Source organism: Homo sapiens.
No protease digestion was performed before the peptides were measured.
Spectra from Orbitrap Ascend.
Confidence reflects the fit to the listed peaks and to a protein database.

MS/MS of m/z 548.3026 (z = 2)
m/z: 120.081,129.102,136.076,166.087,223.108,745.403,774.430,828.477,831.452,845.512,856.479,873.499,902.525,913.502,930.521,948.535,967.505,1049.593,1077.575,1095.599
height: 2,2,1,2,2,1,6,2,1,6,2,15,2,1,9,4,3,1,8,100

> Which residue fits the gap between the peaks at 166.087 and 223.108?
The observed gap, 57.021, agrees with the residue mass of glycine (G), 57.021.

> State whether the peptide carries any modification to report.
No.

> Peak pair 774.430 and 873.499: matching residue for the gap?
The difference is 99.069, which corresponds to valine (V), residue mass 99.068.

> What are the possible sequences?
1. KTRKMEVGF (prob. 99%)

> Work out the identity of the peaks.
120.081  imm F
166.087  y1
223.108  y2
774.430  b6
856.479  b7-NH3
873.499  b7
902.525  a8
913.502  b8-NH3
930.521  b8
967.505  y8
1095.599  precursor

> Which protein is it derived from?
Trinucleotide repeat-containing gene 18 protein (TNRC18, O15417), residues 1701 to 1709.

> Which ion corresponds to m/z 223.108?
The signal at m/z 223.108 is annotated y2: the last 2 residues (GF), charge 1+.

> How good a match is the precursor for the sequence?
The computed m/z is 548.3026; the error is therefore 0.0 ppm.

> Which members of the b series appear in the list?
b6, b7 and b8.